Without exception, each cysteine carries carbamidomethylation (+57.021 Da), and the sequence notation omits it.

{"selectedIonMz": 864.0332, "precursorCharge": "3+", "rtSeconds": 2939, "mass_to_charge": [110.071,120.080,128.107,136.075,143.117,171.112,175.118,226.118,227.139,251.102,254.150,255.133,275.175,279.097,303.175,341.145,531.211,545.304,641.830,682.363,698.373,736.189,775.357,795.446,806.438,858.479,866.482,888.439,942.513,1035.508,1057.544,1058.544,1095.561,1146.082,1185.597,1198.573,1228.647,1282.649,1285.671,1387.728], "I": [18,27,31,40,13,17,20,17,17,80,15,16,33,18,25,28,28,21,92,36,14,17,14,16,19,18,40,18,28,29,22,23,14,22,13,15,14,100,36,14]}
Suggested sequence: DYMMM[Oxidation]DNDYLPQDFLHLEQR
P(correct): 40%
Not ruled out: DYMM[Oxidation]MDNDYLPQDFLHLEQR (35%); DYM[Oxidation]MMDNDYLPQDFLHLEQR (15%)
The peaks do not settle the modification site.
Fragment matches under the best match: 110.071 (imm. H); 120.080 (imm. F); 136.075 (imm. Y); 175.118 (y1); 226.118 (internal PQ); 251.102 (a2); 279.097 (b2); 303.175 (y2); 341.145 (internal PQD); 545.304 (y4); 641.830 (y10^2); 682.363 (y5); 698.373 (y11^2); 795.446 (y6); 942.513 (y7); 1057.544 (y8); 1058.544 (y8 iso1); 1185.597 (y9); 1282.649 (y10)

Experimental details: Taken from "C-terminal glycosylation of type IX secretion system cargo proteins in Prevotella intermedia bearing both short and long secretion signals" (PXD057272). organism=Prevotella intermedia ATCC 25611 = DSM 20706. Anaerobic culture 24 h; membrane, vesicle and culture fluid fractions; partial TFMS deglycosylation; SDS-PAGE into 12 gel segments, in-gel trypsin digestion; nanoLC-MS/MS on Orbitrap Fusion Lumos with FAIMS (-25/-45 V), HCD and targeted CID. Proteolytic enzyme: trypsin. The spectra were recorded on Orbitrap Fusion Lumos.